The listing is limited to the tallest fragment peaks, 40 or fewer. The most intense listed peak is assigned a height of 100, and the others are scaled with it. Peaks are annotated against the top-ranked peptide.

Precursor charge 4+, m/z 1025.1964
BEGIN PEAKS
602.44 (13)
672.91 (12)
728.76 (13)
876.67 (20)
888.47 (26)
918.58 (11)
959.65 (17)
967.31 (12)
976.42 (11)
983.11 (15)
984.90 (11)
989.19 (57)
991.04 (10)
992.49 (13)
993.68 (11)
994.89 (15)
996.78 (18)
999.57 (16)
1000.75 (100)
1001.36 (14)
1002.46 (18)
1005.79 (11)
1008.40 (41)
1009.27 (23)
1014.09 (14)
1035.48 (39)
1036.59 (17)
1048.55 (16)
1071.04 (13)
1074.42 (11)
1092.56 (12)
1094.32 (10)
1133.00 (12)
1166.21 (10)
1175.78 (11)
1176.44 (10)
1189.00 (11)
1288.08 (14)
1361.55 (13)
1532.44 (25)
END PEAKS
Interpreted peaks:
y9	999.57
y18^2+	876.67
y20^2+	1008.40
y20^3+	672.91
y22^2+	1092.56
y22^3+	728.76
y23^2+	1176.44
y29^2+	1532.44
y30^3+	1071.04
b6	888.47
b7	1035.48
y20-H3PO4^2+ or y19^2+	959.65
y29-H3PO4^3+ or y28^3+	989.19
prec-H3PO4^4+	1000.75
b7 13C	1036.59
What it could be:
- (tmt)-DSLDDLFPNEDEQS(ph)PAPS(ph)PGGGDVAAQHGGYEIPAR [85%]
- none of these [15%]
Mods: a TMT 6/10/11-plex tag on the N-terminus, phosphorylation on S14 and phosphorylation on S18 | Elemental formula: C166[13C]4H256N45[15N]O68P2 | Matched intensity: 56% | Protein: Kinesin light chain 2 (Klc2, O88448) | Location: 161-196 | Observed mass: 4096.756 Da

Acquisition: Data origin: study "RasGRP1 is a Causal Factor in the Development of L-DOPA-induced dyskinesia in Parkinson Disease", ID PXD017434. Taxonomy: Mus musculus. Recorded for this sample: material: striatum; treatment: L-DOPA; extract: phosphopeptide enrichment (Fe-NTA). Enzymatic digestion was performed using trypsin. Spectra from Orbitrap Fusion, fragmentation method CID. Fragments were measured at unit resolution, so match them within 0.5 m/z.